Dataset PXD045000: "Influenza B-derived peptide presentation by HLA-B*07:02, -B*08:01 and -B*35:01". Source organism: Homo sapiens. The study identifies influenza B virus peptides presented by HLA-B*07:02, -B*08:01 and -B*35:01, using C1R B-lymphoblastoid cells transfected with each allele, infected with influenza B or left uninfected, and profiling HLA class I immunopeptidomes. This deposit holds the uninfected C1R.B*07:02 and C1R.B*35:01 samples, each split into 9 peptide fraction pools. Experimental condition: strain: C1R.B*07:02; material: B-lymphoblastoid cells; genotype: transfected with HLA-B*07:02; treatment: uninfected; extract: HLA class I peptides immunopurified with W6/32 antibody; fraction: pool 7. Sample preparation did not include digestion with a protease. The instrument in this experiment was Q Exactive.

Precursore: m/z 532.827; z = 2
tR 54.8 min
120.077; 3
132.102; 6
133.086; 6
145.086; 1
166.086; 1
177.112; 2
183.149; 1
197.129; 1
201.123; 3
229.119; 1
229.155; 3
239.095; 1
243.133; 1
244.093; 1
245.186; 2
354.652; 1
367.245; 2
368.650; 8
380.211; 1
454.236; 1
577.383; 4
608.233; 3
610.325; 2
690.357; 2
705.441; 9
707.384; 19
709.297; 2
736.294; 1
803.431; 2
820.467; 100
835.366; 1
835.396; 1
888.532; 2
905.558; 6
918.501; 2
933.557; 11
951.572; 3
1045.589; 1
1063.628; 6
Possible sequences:
1) LPRPIQDIL, 95%
Formula: C49H85N13O13; Monoisotopic mass: 1063.6390 Da; Explained intensity: 73%; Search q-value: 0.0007; Neutral mass: 1063.639 Da; Order not fixed by the main ion series: L1-R3, P4-I5
Matched peaks: 132.10 (y1), 183.15 (a2), 201.12 (internal DI-CO), 229.12 (internal DI), 244.09 (internal QD), 245.19 (y2), 367.25 (b3), 577.38 (b5), 705.44 (b6), 707.38 (internal PRPIQD), 820.47 (b7), 905.56 (a8), 933.56 (b8)